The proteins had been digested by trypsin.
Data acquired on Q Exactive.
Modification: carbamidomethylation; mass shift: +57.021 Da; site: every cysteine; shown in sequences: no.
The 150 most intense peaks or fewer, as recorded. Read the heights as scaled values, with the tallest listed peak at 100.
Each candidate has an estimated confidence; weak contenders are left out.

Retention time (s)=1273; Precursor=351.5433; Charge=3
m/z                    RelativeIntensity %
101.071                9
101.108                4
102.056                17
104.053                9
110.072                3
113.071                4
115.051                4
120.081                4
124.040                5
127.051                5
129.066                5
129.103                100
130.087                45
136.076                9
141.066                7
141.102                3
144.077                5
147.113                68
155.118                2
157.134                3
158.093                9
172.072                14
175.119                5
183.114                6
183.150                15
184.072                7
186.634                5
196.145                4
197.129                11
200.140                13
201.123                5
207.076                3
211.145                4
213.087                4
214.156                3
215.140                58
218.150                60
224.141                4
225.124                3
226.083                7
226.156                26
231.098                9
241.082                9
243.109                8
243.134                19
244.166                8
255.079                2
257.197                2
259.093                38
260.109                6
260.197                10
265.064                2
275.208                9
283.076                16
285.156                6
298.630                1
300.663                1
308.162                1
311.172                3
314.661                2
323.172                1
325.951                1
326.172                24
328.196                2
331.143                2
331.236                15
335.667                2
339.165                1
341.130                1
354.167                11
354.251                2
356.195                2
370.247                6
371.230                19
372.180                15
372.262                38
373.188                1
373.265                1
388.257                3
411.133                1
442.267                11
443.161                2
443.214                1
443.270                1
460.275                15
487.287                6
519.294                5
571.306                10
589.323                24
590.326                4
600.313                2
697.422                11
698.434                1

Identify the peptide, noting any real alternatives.
INGAPIDPKK (99%)

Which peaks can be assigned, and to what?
{"101.108": "K immonium", "129.103": "y1-H2O", "130.087": "y1-NH3", "147.113": "y1", "186.634": "y3++", "200.140": "a2", "243.109": "int. NGA", "257.197": "y2-H2O", "275.208": "y2", "285.156": "b3", "326.172": "int. PID", "328.196": "a4", "339.165": "b4-NH3", "354.251": "y3-H2O", "356.195": "b4", "372.262": "y3", "373.265": "y3 M+1", "487.287": "y4", "697.422": "y6"}

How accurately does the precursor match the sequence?
Compared with the calculated m/z (351.5415), the error amounts to +5.2 ppm.

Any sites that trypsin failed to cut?
Missed cleavages: 1; C-terminal to K9.

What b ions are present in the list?
b3 and b4.